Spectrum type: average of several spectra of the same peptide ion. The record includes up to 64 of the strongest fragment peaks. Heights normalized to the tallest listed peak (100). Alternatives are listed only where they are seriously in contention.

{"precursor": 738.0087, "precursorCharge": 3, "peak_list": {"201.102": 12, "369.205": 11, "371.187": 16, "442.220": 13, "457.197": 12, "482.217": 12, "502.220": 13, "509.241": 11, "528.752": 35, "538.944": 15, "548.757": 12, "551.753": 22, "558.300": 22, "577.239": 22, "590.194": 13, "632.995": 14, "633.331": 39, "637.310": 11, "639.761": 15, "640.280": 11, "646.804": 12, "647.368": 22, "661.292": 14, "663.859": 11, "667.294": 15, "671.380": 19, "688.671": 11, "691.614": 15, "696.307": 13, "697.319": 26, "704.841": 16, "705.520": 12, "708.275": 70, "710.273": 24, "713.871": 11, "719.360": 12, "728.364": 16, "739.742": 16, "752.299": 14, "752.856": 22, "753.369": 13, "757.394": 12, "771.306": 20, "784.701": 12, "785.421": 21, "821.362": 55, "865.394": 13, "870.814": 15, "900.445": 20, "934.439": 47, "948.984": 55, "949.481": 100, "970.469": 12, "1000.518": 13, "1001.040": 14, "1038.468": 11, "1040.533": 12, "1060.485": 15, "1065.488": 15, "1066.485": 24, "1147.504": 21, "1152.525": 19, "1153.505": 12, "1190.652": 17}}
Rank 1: KGVC(+57.02)ILNDC(+57.02)SMLIMDEADK, 0.99
Chemical formula: C90H154N24O32S4; Theoretical neutral mass: 2211.0044 Da; Matched intensity: 34%; Order taken from the database: K1-I5, D15-K19
Fragment annotation: {"y6": 708.275, "y7": 821.362, "y8": 934.439, "y5": 577.239, "b5": 558.300, "b13++": 752.856, "b7": 785.421, "b10": 1147.504, "y13++": 771.306, "b8": 900.445, "b6": 671.380, "y10": 1152.525, "b9": 1060.485, "y9": 1065.488, "b12++": 696.307, "b13++ M+1": 753.369, "b8-NH3++": 442.220}

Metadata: Taxonomy: Zea mays. Peptides were fragmented with CID.